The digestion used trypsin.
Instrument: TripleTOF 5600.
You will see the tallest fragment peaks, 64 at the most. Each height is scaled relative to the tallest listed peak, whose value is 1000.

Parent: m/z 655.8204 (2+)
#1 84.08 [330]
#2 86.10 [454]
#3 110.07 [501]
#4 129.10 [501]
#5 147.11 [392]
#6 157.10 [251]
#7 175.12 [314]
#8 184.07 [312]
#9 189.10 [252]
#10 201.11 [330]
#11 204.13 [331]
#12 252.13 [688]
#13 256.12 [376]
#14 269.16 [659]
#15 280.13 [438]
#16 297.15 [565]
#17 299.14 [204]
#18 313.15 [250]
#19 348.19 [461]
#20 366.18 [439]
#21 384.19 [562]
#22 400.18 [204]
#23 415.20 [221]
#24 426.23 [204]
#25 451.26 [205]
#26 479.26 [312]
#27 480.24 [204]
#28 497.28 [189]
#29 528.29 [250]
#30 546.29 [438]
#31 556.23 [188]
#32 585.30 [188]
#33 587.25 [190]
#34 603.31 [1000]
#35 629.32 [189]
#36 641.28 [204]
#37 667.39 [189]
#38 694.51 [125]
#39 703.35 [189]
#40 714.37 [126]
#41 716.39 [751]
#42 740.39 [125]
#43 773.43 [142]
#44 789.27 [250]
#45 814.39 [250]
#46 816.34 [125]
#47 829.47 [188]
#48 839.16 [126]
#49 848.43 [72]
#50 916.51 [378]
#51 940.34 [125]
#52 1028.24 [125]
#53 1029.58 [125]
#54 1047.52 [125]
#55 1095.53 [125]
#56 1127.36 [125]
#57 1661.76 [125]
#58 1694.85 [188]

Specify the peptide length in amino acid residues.
A total of 13 residues.

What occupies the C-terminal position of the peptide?
Lysine, i.e. K.

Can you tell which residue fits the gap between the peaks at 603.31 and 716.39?
Spacing 113.08 -> leucine or isoleucine (L/I), residue mass 113.08.

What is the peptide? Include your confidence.
S(+79.97)NISLIGPTGSGK (confidence 99%)

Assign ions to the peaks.
imm. K-NH3 (84.08) | imm. L/I (86.10) | b(2)-H3PO4+ (184.07) | y(2)+ (204.13) | b(3)-H3PO4+ (297.15) | internal-GPTG (313.15) | y(4)+ (348.19) | b(4)-H3PO4+ (384.19) | internal-PTGSG (400.18) | b(5)-H3PO4+ (497.28) | y(6)+ (546.29) | y(7)-H2O+ (585.30) | y(7)+ (603.31) | b(7)-H3PO4+ (667.39) | y(8)+ (716.39) | y(9)+ (829.47) | y(10)+ (916.51) | y(11)+ (1029.58)

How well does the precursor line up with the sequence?
Against the calculated m/z of 655.8212, the error is -1.3 ppm.

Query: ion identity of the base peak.
mz=603.31; ion=y(7)+; description=the last 7 residues (GPTGSGK), charge 1+

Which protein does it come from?
ATP-dependent Clp protease ATP-binding subunit ClpX (clpX, P50866), residues 110 to 122.